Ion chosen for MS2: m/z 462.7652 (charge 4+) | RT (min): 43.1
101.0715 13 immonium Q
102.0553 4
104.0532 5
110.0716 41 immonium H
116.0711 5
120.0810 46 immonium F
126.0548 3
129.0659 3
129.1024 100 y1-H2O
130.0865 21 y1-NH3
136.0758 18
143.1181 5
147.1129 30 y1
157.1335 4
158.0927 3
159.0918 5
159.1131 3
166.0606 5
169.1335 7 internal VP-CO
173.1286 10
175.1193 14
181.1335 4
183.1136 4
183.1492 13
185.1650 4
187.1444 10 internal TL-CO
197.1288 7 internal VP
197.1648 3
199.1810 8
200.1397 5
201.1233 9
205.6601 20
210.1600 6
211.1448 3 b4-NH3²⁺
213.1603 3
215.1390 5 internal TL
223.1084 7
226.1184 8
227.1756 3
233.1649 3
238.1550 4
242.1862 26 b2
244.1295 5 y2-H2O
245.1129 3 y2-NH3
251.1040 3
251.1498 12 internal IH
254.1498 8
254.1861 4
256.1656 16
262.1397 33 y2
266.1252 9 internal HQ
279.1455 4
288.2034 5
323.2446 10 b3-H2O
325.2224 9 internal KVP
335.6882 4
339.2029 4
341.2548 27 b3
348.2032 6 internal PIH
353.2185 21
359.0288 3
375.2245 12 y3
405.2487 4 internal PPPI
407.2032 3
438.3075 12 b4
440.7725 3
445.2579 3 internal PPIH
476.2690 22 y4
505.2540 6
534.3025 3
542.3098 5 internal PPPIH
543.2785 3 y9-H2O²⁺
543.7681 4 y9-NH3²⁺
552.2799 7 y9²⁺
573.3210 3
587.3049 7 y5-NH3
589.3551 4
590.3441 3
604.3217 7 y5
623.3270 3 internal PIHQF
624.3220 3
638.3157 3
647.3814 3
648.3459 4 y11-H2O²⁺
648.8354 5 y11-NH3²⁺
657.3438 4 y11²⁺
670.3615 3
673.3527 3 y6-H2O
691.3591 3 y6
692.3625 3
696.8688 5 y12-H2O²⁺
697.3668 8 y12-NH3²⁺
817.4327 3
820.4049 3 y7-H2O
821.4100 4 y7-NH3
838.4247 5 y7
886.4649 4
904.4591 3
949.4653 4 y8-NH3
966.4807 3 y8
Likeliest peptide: LKVPPPIHQFSQTLDK (secure)
PTMs: none | Elemental formula: C86H138N22O23 | Precursor error: +0.6 ppm | Matched intensity: 64% | Bonds covered: 13 of 15 | Protein: Large ribosomal subunit protein eL8 (RpL7A, P46223) | Residues: 79-94 | Taxon: Drosophila melanogaster | Observed mass: 1847.032 Da | Residues whose order the peaks leave open: L1-K2, P6-I7

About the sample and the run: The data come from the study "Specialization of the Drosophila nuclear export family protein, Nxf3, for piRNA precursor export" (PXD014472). organism=Drosophila melanogaster. Sample conditions: strain: w1118; material: ovary; genotype: wild type (control); time: 3-5 days old; treatment: Nxf3 immunoprecipitation; extract: anti-Nxf3 immunoprecipitate, on-bead trypsin digest. Enzyme: trypsin. Fragmentation: HCD; instrument: Q Exactive HF.